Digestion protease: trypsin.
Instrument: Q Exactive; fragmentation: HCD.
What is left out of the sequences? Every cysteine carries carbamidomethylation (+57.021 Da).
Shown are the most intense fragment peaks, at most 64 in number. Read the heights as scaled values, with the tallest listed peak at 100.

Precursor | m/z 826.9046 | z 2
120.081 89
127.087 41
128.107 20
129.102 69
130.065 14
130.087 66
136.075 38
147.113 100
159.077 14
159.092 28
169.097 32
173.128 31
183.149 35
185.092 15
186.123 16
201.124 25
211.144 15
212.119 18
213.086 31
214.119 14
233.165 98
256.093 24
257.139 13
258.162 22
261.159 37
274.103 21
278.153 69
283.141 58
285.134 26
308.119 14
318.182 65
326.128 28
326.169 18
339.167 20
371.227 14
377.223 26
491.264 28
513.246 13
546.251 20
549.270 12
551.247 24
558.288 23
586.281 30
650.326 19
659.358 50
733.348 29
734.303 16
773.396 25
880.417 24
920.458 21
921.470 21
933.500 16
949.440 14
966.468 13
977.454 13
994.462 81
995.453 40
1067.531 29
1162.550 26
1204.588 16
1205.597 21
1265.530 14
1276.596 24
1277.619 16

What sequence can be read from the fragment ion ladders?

Since the precursor at m/z 826.9046 has charge 2+, its neutral mass is 1651.795 Da.

Stepping through the y ions from the C-terminus, beginning from water plus a proton (19.018):
y1 147.113: +128.095 = K
y2 278.153: +131.040 = M
y3 377.223: +99.070 = V
y4 491.264: +114.041 = N
y6 659.358: +168.094 = maybe A + P; order not shown
y7 773.396: +114.038 = N
y8 920.458: +147.062 = F
y9 1067.531: +147.073 = F
y10 1204.588: +137.057 = H
What is left from the last y ion to MH+: 448.21 = unidentified residues

From the N-terminus, the b series, with one proton (1.007) as its origin:
b2 261.159: +260.152 = maybe F + L/I; order not shown
b3 318.182: +57.023 = G
b5 586.281: +268.099 = maybe H + M; order not shown
b6 733.348: +147.067 = F
b7 880.417: +147.069 = F
b8 994.462: +114.045 = N
b10 1162.550: +168.088 = maybe A + P; order not shown
b11 1276.596: +114.046 = N
(MH+ - H2O) less the final b ion: 358.20 = unidentified residues

Joining the ladders at b 318.182 and y 1204.588: 131.04 = M

Putting the steps together: [gap 260.152]GMHFFN[gap 168.088]NVMK. This is not a full sequence.

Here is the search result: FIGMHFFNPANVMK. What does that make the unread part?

Gap 260.152 -> FI (260.152)
Gap 168.088 -> PA (168.090)
Peptide mass: 1651.800 Da (calculated).

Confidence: 99%
Fragment ions:
y1	147.113
y2	278.153
y3	377.223
y4	491.264
y6	659.358
y7	773.396
y8	920.458
y9	1067.531
y10	1204.588
b2	261.159
b3	318.182
b5	586.281
b6	733.348
b7	880.417
b8	994.462
b10	1162.550
b11	1276.596
y1-18	129.102
y1-17	130.087
a2	233.165
a5	558.288
a8	966.468
int(PA)	169.097
int(NV-28)	186.123
int(NV)	214.119
int(HF-28)	257.139
int(NPA)	283.141
int(HF)	285.134
int(GMH)	326.128
int(PANVM)	513.246
F immonium	120.081
y10 isotope	1205.597